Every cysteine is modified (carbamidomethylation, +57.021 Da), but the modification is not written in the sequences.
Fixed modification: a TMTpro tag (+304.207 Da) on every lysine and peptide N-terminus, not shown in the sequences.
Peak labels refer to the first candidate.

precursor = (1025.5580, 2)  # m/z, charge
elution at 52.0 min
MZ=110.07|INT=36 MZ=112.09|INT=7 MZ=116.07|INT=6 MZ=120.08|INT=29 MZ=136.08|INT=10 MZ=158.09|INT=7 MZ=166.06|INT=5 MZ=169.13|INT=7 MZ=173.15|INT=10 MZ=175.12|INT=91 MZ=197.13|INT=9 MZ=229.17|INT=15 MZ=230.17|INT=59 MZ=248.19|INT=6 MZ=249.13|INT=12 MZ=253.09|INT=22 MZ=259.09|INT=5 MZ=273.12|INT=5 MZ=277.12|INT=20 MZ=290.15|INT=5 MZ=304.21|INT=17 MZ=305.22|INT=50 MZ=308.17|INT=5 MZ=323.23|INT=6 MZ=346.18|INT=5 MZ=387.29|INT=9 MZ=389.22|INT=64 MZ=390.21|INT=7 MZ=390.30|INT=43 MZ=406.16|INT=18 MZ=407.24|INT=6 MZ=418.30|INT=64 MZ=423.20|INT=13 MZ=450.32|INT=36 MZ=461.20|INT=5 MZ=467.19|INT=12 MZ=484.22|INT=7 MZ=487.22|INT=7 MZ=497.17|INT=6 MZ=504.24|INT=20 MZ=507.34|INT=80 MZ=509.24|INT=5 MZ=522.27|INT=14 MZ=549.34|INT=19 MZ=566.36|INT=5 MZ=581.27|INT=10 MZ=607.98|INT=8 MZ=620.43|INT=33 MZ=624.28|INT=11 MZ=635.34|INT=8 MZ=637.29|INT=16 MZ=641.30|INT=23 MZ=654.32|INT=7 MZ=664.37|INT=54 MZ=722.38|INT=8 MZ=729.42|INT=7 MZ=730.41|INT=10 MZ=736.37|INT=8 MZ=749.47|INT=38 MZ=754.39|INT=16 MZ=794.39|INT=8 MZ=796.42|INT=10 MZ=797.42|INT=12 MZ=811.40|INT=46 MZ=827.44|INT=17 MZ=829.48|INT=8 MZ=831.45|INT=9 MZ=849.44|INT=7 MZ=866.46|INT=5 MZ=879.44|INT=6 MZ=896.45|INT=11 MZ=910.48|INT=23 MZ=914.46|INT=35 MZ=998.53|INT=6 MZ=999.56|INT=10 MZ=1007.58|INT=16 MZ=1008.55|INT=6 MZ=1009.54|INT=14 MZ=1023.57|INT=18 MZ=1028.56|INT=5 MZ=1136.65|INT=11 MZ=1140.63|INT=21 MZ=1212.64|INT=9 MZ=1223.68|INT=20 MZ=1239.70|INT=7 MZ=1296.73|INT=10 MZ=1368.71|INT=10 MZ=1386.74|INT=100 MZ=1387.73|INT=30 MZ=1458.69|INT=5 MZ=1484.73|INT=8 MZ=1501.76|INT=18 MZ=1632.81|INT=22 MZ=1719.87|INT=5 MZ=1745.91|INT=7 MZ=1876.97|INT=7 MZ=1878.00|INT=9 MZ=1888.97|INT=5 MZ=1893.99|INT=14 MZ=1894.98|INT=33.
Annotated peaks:
m/z 1386.74: y12+
m/z 175.12: y1+
m/z 418.30: b1+
m/z 389.22: y3+
m/z 664.37: b3+
m/z 305.22: intact tag
m/z 811.40: y7+
m/z 390.30: a1+
m/z 110.07: imm. H
m/z 914.46: b5+
m/z 910.48: y8+
m/z 641.30: y5+
m/z 1632.81: y14+
m/z 253.09: int HD
m/z 1140.63: b7+
m/z 1223.68: y11+
m/z 504.24: y4+
m/z 549.34: b2+
m/z 1501.76: y13+
m/z 1023.57: y9+
m/z 827.44: b4+
m/z 754.39: y6+
m/z 1009.54: b6-H2O+
m/z 423.20: int GIHD
m/z 467.19: int HDVD
m/z 896.45: b5-H2O+
m/z 1136.65: y10+
m/z 624.28: y5-NH3+
m/z 136.08: imm. Y
m/z 1296.73: b9+
m/z 831.45: b12++
m/z 1484.73: y13-NH3+
m/z 112.09: imm. R-NH3
m/z 1239.70: b8+
m/z 487.22: y4-NH3+
m/z 158.09: y1-NH3+
m/z 497.17: int MDYS
m/z 407.24: int VGIH
m/z 290.15: y2+
m/z 273.12: y2-NH3+
m/z 308.17: int GIH
Proposed peptide: IMDYSLLVGIHDVDR (very high)
Mods: only the fixed ones; Error: +6.1 ppm; Matched intensity: 56%; Order taken from the database: none

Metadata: The biological material was derived from Mus musculus. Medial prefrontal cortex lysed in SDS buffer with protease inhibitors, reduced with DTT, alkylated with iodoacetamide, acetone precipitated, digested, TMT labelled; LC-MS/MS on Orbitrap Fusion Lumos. Protease used: trypsin. Mass spectrometer used: Orbitrap Fusion Lumos.